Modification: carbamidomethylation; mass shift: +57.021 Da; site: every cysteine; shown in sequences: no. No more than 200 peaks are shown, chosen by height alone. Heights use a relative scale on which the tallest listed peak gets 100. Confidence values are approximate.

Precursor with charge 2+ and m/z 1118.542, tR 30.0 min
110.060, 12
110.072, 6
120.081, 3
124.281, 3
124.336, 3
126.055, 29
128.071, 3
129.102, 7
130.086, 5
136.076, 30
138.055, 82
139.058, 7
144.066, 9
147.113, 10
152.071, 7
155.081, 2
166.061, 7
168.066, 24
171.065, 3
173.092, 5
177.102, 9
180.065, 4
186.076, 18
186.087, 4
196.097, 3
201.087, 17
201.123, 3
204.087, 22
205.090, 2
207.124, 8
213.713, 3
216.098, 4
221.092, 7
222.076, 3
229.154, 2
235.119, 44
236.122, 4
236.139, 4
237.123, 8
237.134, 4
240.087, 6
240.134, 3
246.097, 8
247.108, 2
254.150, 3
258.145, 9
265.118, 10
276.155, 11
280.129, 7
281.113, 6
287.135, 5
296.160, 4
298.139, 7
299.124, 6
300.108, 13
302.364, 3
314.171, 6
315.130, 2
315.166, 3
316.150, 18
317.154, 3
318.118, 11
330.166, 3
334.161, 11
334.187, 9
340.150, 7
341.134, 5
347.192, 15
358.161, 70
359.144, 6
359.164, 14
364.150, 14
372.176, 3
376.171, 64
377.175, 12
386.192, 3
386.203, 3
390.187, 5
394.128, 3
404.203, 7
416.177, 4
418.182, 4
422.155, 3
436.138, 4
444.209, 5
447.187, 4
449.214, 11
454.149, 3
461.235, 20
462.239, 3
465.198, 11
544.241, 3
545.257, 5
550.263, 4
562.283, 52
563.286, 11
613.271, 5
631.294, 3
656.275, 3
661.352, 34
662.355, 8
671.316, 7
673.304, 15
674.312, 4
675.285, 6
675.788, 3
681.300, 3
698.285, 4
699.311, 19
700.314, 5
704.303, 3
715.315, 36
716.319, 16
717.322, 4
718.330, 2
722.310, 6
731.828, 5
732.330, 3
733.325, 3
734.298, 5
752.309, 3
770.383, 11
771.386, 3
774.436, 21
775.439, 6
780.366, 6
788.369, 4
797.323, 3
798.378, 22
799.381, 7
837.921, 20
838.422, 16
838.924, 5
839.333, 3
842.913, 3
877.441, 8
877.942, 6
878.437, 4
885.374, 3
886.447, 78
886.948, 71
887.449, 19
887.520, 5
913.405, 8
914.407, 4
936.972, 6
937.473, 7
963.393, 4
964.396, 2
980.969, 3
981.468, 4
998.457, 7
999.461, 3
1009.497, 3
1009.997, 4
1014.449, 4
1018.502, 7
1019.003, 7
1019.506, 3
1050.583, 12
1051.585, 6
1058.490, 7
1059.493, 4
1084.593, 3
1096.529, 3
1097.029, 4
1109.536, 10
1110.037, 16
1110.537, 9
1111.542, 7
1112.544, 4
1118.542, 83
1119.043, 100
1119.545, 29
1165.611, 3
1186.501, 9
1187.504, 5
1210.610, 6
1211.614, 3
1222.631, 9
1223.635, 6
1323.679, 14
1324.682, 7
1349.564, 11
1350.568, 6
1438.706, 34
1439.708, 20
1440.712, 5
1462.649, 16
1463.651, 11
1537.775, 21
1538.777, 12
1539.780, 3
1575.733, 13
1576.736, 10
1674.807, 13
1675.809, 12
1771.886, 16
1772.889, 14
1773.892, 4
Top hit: AEYTPHVDTGDYIIVTNAEK - 0.99
Explained intensity: 63%; Backbone bonds with an ion: 17 of 19; Species: Legionella pneumophila
Peak identities: 110.072 = Imm-H, 129.102 = y1-H2O, 130.086 = y1-NH3, 136.076 = Imm-Y, 147.113 = y1, 173.092 = a2, 186.087 = internal-NA, 201.087 = b2, 201.123 = internal-VT, 207.124 = internal-PH-CO, 216.098 = internal-TN, 235.119 = internal-PH, 236.122 = internal-PH isotope, 237.123 = internal-YT-CO, 237.134 = internal-HV, 247.108 = internal-YT-H2O, 258.145 = y2-H2O, 265.118 = internal-YT, 276.155 = y2, 287.135 = internal-TNA, 298.139 = internal-VDT-H2O, 315.130 = internal-NAE, 315.166 = internal-VTN, 316.150 = internal-VDT, 317.154 = internal-VDT isotope, 330.166 = y3-NH3, 334.187 = internal-PHV, 347.192 = y3, 364.150 = b3, 386.203 = internal-VTNA, 416.177 = internal-TNAE, 444.209 = y4-NH3, 447.187 = b4-H2O, 449.214 = internal-PHVD, 461.235 = y4, 462.239 = y4 isotope, 465.198 = b4, 544.241 = b5-H2O, 545.257 = y5-NH3, 550.263 = internal-PHVDT, 562.283 = y5, 563.286 = y5 isotope, 661.352 = y6, 662.355 = y6 isotope, 671.316 = a6, 675.285 = b12 2+, 675.788 = b12 2+ isotope, 681.300 = b6-H2O, 699.311 = b6, 700.314 = b6 isotope, 731.828 = b13 2+, 732.330 = b13 2+ isotope, 770.383 = a7, 771.386 = a7 isotope, 774.436 = y7, 775.439 = y7 isotope, 780.366 = b7-H2O, 788.369 = b14 2+, 798.378 = b7, 799.381 = b7 isotope, 877.441 = y16-H2O 2+, 877.942 = y16-H2O 2+ isotope, 878.437 = y16-H2O 2+ 2nd isotope, 886.447 = y16 2+, 886.948 = y16 2+ isotope, 887.449 = y16 2+ 2nd isotope, 887.520 = y8, 913.405 = b8, 914.407 = b8 isotope, 936.972 = y17 2+, 937.473 = y17 2+ isotope, 980.969 = b18 2+, 981.468 = b18 2+ isotope, 1009.497 = y18-H2O 2+, 1009.997 = y18-H2O 2+ isotope, 1014.449 = b9, 1018.502 = y18 2+, 1019.003 = y18 2+ isotope, 1019.506 = y18 2+ 2nd isotope, 1050.583 = y9, 1051.585 = y9 isotope, 1109.536 = prec-H2O 2+, 1110.037 = prec-NH3 2+, 1110.537 = prec-NH3 2+ isotope, 1118.542 = prec 2+, 1119.043 = prec 2+ isotope, 1119.545 = prec 2+ 2nd isotope, 1165.611 = y10, 1186.501 = b11, 1187.504 = b11 isotope, 1222.631 = y11, 1223.635 = y11 isotope, 1323.679 = y12, 1324.682 = y12 isotope, 1349.564 = b12, 1350.568 = b12 isotope, 1438.706 = y13, 1439.708 = y13 isotope, 1440.712 = y13 2nd isotope, 1462.649 = b13, 1463.651 = b13 isotope, 1537.775 = y14, 1538.777 = y14 isotope, 1539.780 = y14 2nd isotope, 1575.733 = b14, 1576.736 = b14 isotope, 1674.807 = b15, 1675.809 = b15 isotope, 1771.886 = y16, 1772.889 = y16 isotope, 1773.892 = y16 2nd isotope

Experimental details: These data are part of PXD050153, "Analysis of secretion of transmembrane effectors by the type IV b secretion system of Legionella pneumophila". Source organism: Legionella pneumophila. Peptides were generated by digestion with trypsin. The measurements used Q Exactive as the mass spectrometer and HCD for fragmentation.